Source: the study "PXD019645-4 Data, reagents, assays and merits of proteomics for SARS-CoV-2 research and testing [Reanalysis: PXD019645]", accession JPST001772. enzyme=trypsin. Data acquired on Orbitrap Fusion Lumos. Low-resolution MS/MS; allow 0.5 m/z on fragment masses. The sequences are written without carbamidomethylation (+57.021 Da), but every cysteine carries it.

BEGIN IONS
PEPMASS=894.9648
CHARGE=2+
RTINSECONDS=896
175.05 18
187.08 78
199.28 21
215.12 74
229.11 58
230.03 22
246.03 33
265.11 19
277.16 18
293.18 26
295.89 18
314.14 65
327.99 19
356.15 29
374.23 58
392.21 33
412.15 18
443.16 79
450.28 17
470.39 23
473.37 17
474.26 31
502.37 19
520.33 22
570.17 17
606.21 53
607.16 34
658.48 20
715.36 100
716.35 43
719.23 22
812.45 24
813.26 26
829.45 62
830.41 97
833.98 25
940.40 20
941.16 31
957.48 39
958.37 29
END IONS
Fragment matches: 715.36 y7; 443.16 b4; 187.08 a2; 215.12 b2; 314.14 b3; 829.45 y8; 229.11 y2-NH3; 374.23 y3; 606.21 b5; 716.35 y7+i; 957.48 y9; 246.03 y2; 958.37 y9+i; 356.15 y3-H2O; 812.45 y8-NH3; 719.23 b6; 940.40 y9-NH3; 658.48 y6; 175.05 y1; 473.37 y4; 570.17 y5-NH3
Top candidate: DVVEYLLQNGANVQAR
ID confidence: 99%
Modifications: none | Chemical formula: C77H125N23O26 | Monoisotopic mass: 1787.9166 Da | Intensity explained: 64% | Neutral mass: 1787.915 Da | Residues whose order the peaks leave open: D1-V2, A11-N12